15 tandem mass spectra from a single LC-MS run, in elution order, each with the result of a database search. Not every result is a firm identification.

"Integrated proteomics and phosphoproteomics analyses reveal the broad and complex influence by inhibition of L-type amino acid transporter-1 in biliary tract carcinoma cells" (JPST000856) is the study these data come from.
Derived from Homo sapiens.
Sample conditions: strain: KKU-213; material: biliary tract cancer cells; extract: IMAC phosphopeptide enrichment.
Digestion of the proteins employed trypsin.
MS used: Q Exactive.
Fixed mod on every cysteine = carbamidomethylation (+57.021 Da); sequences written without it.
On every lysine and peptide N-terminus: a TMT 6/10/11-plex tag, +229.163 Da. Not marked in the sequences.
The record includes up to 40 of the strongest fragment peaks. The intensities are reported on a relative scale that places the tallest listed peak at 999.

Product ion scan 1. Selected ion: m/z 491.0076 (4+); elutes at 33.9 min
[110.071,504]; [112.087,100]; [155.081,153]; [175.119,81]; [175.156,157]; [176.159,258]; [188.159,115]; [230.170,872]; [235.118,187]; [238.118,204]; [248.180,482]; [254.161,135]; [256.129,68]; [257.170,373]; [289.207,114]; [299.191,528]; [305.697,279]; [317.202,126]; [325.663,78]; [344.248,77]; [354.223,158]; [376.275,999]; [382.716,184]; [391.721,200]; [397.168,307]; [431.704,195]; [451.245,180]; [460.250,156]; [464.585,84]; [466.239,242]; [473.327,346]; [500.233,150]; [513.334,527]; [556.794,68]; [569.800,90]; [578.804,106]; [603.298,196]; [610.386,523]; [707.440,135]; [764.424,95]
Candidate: S[+79.9663]PRPDHPGTPPHK (0.99)
Peaks accounted for:
ion	m/z
y1	376.275
intact tag	230.170
y2	513.334
y3	610.386
Imm-H	110.071
y2²⁺	257.170
b1	397.168
y3²⁺	305.697
int(PRPD)	466.239
int(PGT-H2O)	238.118
int(PRPDH)	603.298
b5²⁺	431.704
int(HP)	235.118
b5-H3PO4²⁺	382.716
b6-H3PO4²⁺	451.245
y4²⁺	354.223
int(PG)	155.081
b6²⁺	500.233
y4	707.440
int(PR)	254.161
b9-H3PO4²⁺	578.804
Imm-R-NH3	112.087
b5-H3PO4	764.424
b3²⁺	325.663
int(PGT)	256.129

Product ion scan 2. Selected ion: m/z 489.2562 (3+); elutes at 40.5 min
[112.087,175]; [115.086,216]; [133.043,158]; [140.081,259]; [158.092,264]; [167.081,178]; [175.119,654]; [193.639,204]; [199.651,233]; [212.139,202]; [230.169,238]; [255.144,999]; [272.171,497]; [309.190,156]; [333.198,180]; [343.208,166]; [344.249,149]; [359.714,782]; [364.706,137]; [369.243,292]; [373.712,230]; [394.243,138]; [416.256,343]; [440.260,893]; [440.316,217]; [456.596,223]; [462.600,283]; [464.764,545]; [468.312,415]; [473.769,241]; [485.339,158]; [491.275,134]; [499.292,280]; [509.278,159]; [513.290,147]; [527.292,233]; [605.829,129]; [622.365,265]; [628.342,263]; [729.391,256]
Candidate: RVCTIS[+79.9663]PAPR (0.80); alternatively RVCT[+79.9663]ISPAPR (0.15)
The doubt is over which residue is modified.
Peaks accounted for for the first candidate:
ion	m/z
y2-NH3	255.144
y4	440.260
y1	175.119
b6-H3PO4²⁺	464.764
y2	272.171
b2-NH3	468.312
y6-H3PO4	622.365
y1-NH3	158.092
b3-NH3	628.342
b4-NH3	729.391
intact tag	230.169
b4²⁺	373.712
p-H3PO4³⁺	456.596
b1²⁺	193.639
Imm-R-NH3	112.087
y3	343.208
y5-H3PO4	509.278
b2	485.339
Imm-C(cam)	133.043
b7-H3PO4²⁺	513.290
b4-H2O²⁺	364.706

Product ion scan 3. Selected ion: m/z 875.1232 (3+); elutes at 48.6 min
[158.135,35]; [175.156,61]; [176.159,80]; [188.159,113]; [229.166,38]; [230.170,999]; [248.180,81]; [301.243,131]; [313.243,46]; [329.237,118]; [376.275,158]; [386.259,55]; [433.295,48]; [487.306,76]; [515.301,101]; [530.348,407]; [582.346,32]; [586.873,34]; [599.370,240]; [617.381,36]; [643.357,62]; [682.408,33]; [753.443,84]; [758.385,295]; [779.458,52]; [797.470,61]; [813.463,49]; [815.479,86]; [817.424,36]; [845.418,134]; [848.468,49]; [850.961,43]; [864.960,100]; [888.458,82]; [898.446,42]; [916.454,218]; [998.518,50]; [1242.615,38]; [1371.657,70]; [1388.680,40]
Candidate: VGEQDSAPTQEKPTS[+79.9663]PGK (0.60); alternatively VGEQDSAPTQEKPT[+79.9663]SPGK (0.20); alternatively VGEQDSAPT[+79.9663]QEKPTSPGK (0.15)
The doubt is over which residue is modified.
Peaks accounted for for the first candidate:
ion	m/z
intact tag	230.170
y3	530.348
b5	758.385
y4-H3PO4	599.370
b7	916.454
y1	376.275
b6	845.418
a1	301.243
b1	329.237
b3	515.301
b12²⁺	864.960
a7	888.458
a3	487.306
b11	1371.657
b4	643.357
y6-H3PO4	797.470
b2	386.259
b15-H3PO4²⁺	998.518
int(PTQEK)	813.463
y2	433.295
b7-H2O	898.446
b10	1242.615
a6	817.424

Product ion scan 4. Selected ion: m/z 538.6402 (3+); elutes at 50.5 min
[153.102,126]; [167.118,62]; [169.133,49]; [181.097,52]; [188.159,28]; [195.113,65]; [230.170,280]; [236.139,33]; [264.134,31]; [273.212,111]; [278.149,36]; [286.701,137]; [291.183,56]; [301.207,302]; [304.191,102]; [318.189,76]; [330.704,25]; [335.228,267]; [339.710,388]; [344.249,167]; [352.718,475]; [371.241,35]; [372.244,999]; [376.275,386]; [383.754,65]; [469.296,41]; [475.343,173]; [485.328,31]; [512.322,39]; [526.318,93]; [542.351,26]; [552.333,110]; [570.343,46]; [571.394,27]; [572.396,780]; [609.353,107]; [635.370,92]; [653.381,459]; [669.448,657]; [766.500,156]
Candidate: AAPTT[+79.9663]PPPPVK (0.98)
Peaks accounted for:
ion	m/z
b2	372.244
y3	572.396
y4	669.448
b5-H3PO4	653.381
y1	376.275
b1	301.207
intact tag	230.170
y4²⁺	335.228
y2	475.343
a2	344.249
y5	766.500
y3²⁺	286.701
a1	273.212
b4-H2O	552.333
int(PP)	195.113
y5²⁺	383.754
int(PP-CO)	167.118
b4	570.343
b3	469.296
a4	542.351

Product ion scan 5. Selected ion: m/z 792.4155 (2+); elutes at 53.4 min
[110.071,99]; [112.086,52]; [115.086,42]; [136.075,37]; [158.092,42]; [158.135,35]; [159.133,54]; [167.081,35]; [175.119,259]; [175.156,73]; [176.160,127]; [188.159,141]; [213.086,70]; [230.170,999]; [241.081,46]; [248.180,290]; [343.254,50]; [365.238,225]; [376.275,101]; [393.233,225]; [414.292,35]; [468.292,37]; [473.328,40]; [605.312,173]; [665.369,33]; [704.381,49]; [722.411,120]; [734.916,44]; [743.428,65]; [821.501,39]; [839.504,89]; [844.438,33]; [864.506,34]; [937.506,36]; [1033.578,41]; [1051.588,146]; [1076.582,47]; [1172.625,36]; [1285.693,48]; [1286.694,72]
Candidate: YPDVAS[+79.9663]PTLRR (0.65); alternatively YPDVASPT[+79.9663]LRR (0.20)
The doubt is over which residue is modified.
Peaks accounted for for the first candidate:
ion	m/z
intact tag	230.170
y1	175.119
a1	365.238
b1	393.233
b3	605.312
p-H3PO4²⁺	743.428
Imm-R-NH3	112.086
b4	704.381
y1-NH3	158.092
int(PTLR)	468.292
Imm-Y	136.075
b6-H3PO4	844.438

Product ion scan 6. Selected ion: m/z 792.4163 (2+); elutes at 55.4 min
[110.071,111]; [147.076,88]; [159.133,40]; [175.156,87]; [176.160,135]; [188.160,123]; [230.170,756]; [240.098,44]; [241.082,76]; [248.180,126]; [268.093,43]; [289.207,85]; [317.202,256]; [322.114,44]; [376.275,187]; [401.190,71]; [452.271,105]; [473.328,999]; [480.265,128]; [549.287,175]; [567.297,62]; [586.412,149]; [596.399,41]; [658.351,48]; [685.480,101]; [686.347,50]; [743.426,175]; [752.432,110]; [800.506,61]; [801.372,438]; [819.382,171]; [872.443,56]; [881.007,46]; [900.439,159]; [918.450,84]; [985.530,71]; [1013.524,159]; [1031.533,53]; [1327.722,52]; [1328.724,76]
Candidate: SYS[+79.9663]HDVLPK (0.99)
Peaks accounted for:
ion	m/z
y2	473.328
intact tag	230.170
b5-H3PO4	801.372
b1	317.202
y1	376.275
p-H3PO4²⁺	743.426
b3-H3PO4	549.287
b6-H3PO4	900.439
b7-H3PO4	1013.524
y3	586.412
b2	480.265
Imm-H	110.071
a2	452.271
y4	685.480
a1	289.207
b5-H3PO4²⁺	401.190
y5	800.506
b4-H3PO4	686.347

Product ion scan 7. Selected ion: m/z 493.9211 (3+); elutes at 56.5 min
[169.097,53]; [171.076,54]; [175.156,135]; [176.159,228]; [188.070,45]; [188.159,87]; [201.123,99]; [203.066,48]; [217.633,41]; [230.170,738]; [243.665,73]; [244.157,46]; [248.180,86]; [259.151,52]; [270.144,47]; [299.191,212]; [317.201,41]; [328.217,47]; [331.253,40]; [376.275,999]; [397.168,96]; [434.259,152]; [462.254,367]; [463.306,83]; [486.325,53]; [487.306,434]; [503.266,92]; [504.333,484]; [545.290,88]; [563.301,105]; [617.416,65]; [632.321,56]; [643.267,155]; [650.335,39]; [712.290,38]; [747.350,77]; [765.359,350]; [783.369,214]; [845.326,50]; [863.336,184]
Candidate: S[+79.9663]YTSDLQK (0.98)
Peaks accounted for:
ion	m/z
y1	376.275
intact tag	230.170
y2	504.333
y2-NH3	487.306
b2-H3PO4	462.254
b5-H3PO4	765.359
b5	863.336
b3-H2O	643.267
b3-H3PO4	563.301
b1	397.168
y3	617.416
y2-H2O	486.325
b5-H2O	845.326
int(SD)	203.066
y2-NH3²⁺	244.157
b4-H3PO4	650.335

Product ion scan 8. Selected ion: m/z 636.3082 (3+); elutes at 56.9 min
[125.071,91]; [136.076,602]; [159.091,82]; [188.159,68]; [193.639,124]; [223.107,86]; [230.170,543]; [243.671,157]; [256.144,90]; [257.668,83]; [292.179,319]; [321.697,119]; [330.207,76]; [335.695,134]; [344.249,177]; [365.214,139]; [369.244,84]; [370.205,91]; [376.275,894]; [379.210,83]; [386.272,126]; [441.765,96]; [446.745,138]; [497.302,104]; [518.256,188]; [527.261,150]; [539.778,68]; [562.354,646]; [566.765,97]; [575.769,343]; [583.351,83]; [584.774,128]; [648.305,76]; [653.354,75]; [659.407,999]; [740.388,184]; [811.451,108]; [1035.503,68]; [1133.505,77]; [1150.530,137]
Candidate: RQS[+79.9663]SSYDDPWK (0.95); alternatively RQSS[+79.9663]SYDDPWK (0.05)
The doubt is over which residue is modified.
Peaks accounted for for the first candidate:
ion	m/z
y3	659.407
y1	376.275
y2	562.354
Imm-Y	136.076
intact tag	230.170
b8-H3PO4²⁺	575.769
b3-H3PO4²⁺	292.179
b7-H3PO4²⁺	518.256
b8-H3PO4	1150.530
b4-H3PO4²⁺	335.695
b1	386.272
b1²⁺	193.639
y3-NH3²⁺	321.697
b2-NH3	497.302
b3-H3PO4	583.351
b2²⁺	257.668
b5-H3PO4²⁺	379.210
Imm-W	159.091
y9-H3PO4²⁺	648.305
y3²⁺	330.207
b7-H3PO4	1035.503

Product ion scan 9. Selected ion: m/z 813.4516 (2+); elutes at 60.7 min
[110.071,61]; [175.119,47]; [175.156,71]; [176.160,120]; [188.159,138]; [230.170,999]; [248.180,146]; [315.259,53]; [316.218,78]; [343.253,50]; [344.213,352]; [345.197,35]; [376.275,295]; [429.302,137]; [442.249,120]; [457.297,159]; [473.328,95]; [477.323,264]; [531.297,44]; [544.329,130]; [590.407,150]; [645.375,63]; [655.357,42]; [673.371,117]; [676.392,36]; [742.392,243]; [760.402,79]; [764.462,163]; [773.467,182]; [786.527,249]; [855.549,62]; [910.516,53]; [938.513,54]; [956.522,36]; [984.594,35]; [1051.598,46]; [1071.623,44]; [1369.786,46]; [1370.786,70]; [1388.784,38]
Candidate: NLSES[+79.9663]PVITK (0.99)
Peaks accounted for:
ion	m/z
intact tag	230.170
b1	344.213
y1	376.275
y2	477.323
y5	786.527
b5-H3PO4	742.392
p-H3PO4²⁺	764.462
b2	457.297
y3	590.407
a2	429.302
b3	544.329
b4	673.371
a1	316.218
a4	645.375
y6-H3PO4	855.549
b7-H3PO4	938.513
b8-H3PO4	1051.598
y8-H3PO4	1071.623
b4-H2O	655.357
y7-H3PO4	984.594

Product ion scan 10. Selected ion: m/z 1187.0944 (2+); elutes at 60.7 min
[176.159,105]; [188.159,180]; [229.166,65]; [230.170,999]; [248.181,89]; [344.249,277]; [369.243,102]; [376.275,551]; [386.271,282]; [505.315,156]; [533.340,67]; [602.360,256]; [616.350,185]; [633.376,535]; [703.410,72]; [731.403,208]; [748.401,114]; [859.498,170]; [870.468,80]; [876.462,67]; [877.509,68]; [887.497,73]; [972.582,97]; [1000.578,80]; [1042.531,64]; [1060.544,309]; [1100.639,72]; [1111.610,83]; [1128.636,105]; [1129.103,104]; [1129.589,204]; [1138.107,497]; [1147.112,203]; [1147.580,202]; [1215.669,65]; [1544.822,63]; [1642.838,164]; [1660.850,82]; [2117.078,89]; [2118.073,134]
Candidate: RFS[+79.9663]EGVLQSPSQDQEK (0.99)
Peaks accounted for:
ion	m/z
intact tag	230.170
y1	376.275
y3	633.376
p-H3PO4²⁺	1138.107
y7	1060.544
b1	386.271
b3-H3PO4	602.360
b4-H3PO4	731.403
y8	1147.580
y3-NH3	616.350
b13-H3PO4	1642.838
y2	505.315
y4	748.401
b8-H3PO4	1128.636
b7-H3PO4	1000.578
b6-H3PO4	887.497
b2	533.340
y5	876.462
b9-H3PO4	1215.669
y7-H2O	1042.531
y12	1544.822

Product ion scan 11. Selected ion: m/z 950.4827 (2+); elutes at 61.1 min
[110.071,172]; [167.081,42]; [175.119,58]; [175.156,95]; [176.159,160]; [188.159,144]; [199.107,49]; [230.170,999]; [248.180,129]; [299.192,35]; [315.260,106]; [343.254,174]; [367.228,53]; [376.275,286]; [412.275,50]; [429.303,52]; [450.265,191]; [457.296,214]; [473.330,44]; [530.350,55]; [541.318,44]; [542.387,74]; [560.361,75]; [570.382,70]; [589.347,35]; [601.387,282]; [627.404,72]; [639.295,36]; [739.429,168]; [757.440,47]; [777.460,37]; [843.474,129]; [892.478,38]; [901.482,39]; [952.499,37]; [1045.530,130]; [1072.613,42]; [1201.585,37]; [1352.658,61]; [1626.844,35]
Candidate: LNLGTDSDSS[+79.9663]PQK (0.80); alternatively LNLGTDSDS[+79.9663]SPQK (0.10)
The doubt is over which residue is modified.
Peaks accounted for for the first candidate:
ion	m/z
intact tag	230.170
y1	376.275
y3	601.387
b2	457.296
b1	343.254
b8	1045.530
b6	843.474
a1	315.260
a3	542.387
b4	627.404
b3	570.382
a2	429.303
y5-H3PO4	757.440
p-H3PO4²⁺	901.482
b10-H3PO4	1201.585

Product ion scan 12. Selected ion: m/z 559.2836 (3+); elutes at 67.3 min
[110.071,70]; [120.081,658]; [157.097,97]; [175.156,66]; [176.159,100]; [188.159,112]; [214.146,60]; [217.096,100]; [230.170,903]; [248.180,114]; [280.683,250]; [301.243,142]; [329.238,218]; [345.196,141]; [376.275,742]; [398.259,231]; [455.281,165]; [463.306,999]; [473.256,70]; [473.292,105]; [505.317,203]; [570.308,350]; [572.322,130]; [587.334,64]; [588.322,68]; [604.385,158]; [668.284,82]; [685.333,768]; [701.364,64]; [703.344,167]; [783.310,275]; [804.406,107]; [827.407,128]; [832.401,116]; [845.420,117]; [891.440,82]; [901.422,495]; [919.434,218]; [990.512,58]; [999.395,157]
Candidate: VS[+79.9663]GDDFSVPSK (0.99)
Peaks accounted for:
ion	m/z
y2	463.306
intact tag	230.170
b5-H3PO4	685.333
y1	376.275
Imm-F	120.081
b4-H3PO4	570.308
b5	783.310
y3²⁺	280.683
b2-H3PO4	398.259
b1	329.238
b7-H3PO4	919.434
b3-H3PO4	455.281
b7-H2O	999.395
a1	301.243
b6-H3PO4	832.401
b4	668.284

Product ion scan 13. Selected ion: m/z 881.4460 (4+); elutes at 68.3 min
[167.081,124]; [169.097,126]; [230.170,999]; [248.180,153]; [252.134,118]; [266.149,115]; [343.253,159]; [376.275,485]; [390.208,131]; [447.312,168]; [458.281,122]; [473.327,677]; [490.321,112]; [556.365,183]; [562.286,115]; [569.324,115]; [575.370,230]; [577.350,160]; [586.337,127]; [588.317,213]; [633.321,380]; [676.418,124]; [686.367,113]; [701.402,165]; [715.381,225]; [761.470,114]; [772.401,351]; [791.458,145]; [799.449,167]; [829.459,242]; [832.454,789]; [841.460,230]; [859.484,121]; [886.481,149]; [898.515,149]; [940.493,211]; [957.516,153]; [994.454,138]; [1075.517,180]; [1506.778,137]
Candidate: EQTLQGAEEDEDLEGPPSYKPPT[+79.9663]PK (0.85)
Peaks accounted for:
ion	m/z
intact tag	230.170
y2	473.327
y1	376.275
b5	829.459
b3	588.317
b7-NH3	940.493
y3-H3PO4	556.365
b4	701.402
b7	957.516
b6	886.481
int(GPP)	252.134

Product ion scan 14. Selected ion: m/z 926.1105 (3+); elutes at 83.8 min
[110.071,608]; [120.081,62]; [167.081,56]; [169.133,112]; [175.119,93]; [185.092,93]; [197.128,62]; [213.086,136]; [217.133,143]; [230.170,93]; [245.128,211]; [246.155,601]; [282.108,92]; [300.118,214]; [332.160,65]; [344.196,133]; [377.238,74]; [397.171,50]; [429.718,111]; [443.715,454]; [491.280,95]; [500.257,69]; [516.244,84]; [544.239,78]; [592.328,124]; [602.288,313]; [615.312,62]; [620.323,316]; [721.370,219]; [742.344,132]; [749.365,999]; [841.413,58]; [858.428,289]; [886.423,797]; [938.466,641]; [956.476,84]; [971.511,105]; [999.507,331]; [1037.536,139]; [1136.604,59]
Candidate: FNEEHIPDSPFVVPVAS[+79.9663]PSGDAR (0.98)
Peaks accounted for:
ion	m/z
b4	749.365
b5	886.423
y10-H3PO4	938.466
Imm-H	110.071
y2	246.155
b5²⁺	443.715
b6	999.507
b3	620.323
y6	602.288
a5	858.428
a4	721.370
int(PDS)	300.118
int(PF)	245.128
int(PF-CO)	217.133
y11-H3PO4	1037.536
int(PD)	213.086
int(PFV)	344.196
y8-H3PO4	742.344
a3	592.328
int(VP-CO)	169.133
a6	971.511
b2	491.280
y1	175.119
intact tag	230.170
int(SP)	185.092
int(PDS-H2O)	282.108
int(PDSPF)	544.239
b1	377.238
b6²⁺	500.257
int(SPF)	332.160
Imm-F	120.081
int(VP)	197.128
y12-H3PO4	1136.604
y9-H3PO4	841.413
int(SP-H2O)	167.081
int(PDSP)	397.171

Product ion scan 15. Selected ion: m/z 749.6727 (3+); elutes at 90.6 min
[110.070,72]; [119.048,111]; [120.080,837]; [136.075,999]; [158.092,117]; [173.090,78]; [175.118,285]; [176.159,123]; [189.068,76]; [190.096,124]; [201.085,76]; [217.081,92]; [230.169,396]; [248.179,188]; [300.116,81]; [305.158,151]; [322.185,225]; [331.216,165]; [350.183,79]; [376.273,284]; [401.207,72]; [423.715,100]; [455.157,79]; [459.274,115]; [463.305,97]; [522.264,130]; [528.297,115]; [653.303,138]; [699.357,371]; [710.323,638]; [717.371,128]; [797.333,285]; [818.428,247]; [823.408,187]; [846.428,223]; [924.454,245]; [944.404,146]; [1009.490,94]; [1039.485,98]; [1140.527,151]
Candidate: TQS[+79.9663]GNFYTDTLGMAEFR (0.99)
Peaks accounted for:
ion	m/z
Imm-Y	136.075
Imm-F	120.080
y6	710.323
intact tag	230.169
b5-H3PO4	699.357
y1	175.118
b5	797.333
y8	924.454
y2	322.185
b6-H3PO4	846.428
y7	823.408
b1	331.216
y10	1140.527
y2-NH3	305.158
b6	944.404
y5	653.303
y4	522.264
y1-NH3	158.092
b2	459.274
b3-H3PO4	528.297
y9	1039.485
b7-H3PO4	1009.490
int(TD)	217.081
int(AE-CO)	173.090
int(GM)	189.068
int(AE)	201.085